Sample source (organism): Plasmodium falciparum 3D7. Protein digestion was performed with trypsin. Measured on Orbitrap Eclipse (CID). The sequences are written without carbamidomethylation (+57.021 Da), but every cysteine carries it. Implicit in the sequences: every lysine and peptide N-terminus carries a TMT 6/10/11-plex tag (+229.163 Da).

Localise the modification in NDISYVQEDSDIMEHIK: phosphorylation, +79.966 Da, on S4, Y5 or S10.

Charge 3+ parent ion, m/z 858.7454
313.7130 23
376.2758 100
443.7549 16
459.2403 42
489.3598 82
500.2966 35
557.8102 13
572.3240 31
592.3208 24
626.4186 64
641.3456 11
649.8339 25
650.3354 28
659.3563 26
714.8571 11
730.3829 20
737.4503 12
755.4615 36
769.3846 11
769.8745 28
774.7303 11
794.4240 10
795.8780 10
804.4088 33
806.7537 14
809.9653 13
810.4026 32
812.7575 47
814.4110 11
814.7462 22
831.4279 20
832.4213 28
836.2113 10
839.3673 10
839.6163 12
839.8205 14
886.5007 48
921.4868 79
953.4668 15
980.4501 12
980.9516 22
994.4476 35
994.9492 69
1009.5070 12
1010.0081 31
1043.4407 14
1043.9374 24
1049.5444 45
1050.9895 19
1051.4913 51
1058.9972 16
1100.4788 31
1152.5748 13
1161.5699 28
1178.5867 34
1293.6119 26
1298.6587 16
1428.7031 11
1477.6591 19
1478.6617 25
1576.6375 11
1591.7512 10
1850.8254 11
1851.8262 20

The site is S10, and the peptide is written NDISYVQEDS(+79.97)DIMEHIK. Compatible with b6 at 921.4868, b7 at 1049.5444 and b8 at 1178.5867: S10. Not compatible: Y5. The observation of b6 at 921.4868, b7 at 1049.5444 and b8 at 1178.5867 is consistent with S10 and inconsistent with S4.

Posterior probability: 99%
Peak assignments:
mz,ion
313.71,y3^2
376.28,y1
443.75,y5^2
459.24,b2
489.36,y2
500.30,y6^2
557.81,y7^2
572.32,b3
592.32,y8-H3PO4^2
626.42,y3
641.35,b4-H2O
649.83,y9-H3PO4^2
650.34,y9-H3PO4^2 iso1
659.36,b4
737.45,y4-H2O
755.46,y4
804.41,b5-H2O
886.50,y5
921.49,b6
994.45,b15-H3PO4^2
994.95,b15-H3PO4^2 iso1
1009.51,y15-H3PO4^2
1043.44,b15^2
1043.94,b15^2 iso1
1049.54,b7
1050.99,b16-H3PO4^2
1161.57,b8-NH3
1178.59,b8
1293.61,b9
1298.66,y9-H3PO4
1477.66,b11-H3PO4
1478.66,b11-H3PO4 iso1
1850.83,b14-H3PO4
1851.83,b14-H3PO4 iso1